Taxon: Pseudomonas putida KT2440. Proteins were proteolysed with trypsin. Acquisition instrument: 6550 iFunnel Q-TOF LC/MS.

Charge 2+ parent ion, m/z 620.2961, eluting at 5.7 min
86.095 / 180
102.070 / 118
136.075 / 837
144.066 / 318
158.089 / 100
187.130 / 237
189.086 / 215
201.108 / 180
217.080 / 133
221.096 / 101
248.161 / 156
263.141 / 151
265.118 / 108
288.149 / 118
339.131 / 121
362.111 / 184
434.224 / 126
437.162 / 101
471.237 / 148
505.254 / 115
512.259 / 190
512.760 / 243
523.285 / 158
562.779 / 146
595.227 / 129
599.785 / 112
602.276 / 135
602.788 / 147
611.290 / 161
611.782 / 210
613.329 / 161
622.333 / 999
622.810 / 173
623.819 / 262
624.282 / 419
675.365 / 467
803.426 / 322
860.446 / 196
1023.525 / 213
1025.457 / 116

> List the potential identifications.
{"DTYGQGLADATK": "90%"}

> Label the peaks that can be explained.
86.10 [immonium L/I] | 136.08 [immonium Y] | 189.09 [a2] | 217.08 [b2] | 248.16 [y2] | 265.12 [internal TY] | 434.22 [y4] | 437.16 [b4] | 505.25 [y5] | 512.26 [y10^2] | 512.76 [y10^2+i] | 562.78 [y11^2] | 611.29 [prec-H2O^2] | 611.78 [prec-NH3^2] | 675.37 [y7] | 803.43 [y8] | 860.45 [y9] | 1023.53 [y10]

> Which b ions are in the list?
b2 and b4.

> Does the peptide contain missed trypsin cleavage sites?
Count: 0.

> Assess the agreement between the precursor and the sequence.
-0.2 ppm, based on a calculated m/z of 620.2962.